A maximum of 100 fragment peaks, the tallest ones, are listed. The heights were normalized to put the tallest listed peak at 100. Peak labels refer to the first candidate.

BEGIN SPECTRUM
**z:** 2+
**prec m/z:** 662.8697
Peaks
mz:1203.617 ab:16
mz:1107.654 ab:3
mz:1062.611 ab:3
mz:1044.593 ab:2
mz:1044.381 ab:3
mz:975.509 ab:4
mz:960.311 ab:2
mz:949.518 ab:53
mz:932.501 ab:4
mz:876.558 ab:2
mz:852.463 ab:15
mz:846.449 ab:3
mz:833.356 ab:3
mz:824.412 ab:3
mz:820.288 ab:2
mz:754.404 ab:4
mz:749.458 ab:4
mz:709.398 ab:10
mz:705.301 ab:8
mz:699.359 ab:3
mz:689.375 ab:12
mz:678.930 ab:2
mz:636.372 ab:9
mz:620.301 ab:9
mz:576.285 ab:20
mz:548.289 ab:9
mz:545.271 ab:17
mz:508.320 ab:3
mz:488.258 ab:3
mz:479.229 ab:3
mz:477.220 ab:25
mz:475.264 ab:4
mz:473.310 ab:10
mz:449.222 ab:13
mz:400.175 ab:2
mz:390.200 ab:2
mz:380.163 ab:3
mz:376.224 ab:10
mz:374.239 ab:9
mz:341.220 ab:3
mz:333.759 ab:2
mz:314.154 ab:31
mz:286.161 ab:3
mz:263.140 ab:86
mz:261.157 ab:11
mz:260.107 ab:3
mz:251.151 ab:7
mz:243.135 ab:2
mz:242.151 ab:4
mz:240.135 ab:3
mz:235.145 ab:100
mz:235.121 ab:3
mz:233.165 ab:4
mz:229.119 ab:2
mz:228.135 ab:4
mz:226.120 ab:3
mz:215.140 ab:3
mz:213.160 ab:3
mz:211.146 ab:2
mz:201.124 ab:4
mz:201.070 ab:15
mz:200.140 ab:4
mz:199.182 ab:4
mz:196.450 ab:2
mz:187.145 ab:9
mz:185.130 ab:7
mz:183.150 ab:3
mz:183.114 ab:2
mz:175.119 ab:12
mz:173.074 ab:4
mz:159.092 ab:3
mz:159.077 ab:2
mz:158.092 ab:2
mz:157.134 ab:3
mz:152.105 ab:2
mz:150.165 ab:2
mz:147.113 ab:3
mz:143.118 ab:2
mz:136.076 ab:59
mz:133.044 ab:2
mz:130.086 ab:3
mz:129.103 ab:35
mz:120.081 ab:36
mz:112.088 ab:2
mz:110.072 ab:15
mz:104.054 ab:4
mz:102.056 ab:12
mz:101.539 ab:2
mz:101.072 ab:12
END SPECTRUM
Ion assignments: 147.113 -> y1, 261.157 -> y2, 374.239 -> y3, 473.310 -> y4, 636.372 -> y5, 749.458 -> y6, 852.463 -> y7, 949.518 -> y8, 475.264 -> y8^2, 1062.611 -> y9, 263.140 -> b2, 376.224 -> b3, 576.285 -> b5, 689.375 -> b6, 129.103 -> y1-18, 130.086 -> y1-17, 932.501 -> y8-17, 235.145 -> a2, 548.289 -> a5, 173.074 -> PC-28 internal, 183.150 -> IP-28 internal, 200.140 -> LN-28 internal, 201.070 -> PC internal, 211.146 -> IP internal, 213.160 -> VL internal, 228.135 -> LN internal, 314.154 -> IPC internal, 380.163 -> CIY internal, 477.220 -> YIPC internal, 136.076 -> imm(Y)
Likeliest peptide: VYIPCIYVLNK, 99%
PTMs: none; Chemical formula: C64H101N13O15S; Monoisotopic mass: 1323.7261 Da; Mass error: -0.9 ppm; Explained intensity: 64%; Bond coverage: 9 of 10; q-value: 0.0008; Protein match: Developmentally-regulated GTP-binding protein 1 (DRG1, Q9Y295); Position in protein: 239-249; Organism: Homo sapiens; Observed mass: 1323.725 Da; Order not shown by the fragments: V1-Y2

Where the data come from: Sample from Homo sapiens. Conditions of this sample: strain: MCF7; material: whole cell lysate; extract: affinity pull-down on immobilised UNC0965 (biotinylated UNC0638). Enzyme used for proteolysis: trypsin. The instrument was Q Exactive. Fragment m/z values are singly charged equivalents where a charge could be assigned, and as recorded otherwise.